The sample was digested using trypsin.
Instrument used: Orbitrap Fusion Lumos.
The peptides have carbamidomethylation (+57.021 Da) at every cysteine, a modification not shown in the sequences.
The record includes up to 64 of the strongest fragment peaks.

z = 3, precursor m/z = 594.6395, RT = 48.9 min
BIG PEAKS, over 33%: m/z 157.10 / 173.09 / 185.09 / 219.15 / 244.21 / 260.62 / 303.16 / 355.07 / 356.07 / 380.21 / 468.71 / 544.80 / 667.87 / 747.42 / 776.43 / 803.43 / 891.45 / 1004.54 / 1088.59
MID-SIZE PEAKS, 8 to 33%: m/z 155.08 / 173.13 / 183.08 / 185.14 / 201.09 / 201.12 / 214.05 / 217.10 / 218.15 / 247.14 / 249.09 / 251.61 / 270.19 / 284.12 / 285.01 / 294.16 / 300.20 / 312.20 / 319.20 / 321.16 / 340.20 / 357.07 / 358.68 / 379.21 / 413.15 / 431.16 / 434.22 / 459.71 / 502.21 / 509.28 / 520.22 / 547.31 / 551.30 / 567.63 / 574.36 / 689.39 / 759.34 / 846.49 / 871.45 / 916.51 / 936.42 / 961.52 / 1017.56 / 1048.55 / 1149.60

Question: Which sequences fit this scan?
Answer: HSAHSITSDVSLIDTAK [confident]

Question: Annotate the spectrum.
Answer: 218.15 (y2), 319.20 (y3), 434.22 (y4), 547.31 (y5), 747.42 (y7), 846.49 (y8), 961.52 (y9), 1048.55 (y10), 1149.60 (y11), 217.10 (b4++), 520.22 (b5), 260.62 (b5++), 936.42 (b9), 468.71 (b9++), 201.12 (y2-NH3), 251.61 (b5-H2O++), 358.68 (b7-H2O++), 459.71 (b9-H2O++), 891.45 (p++)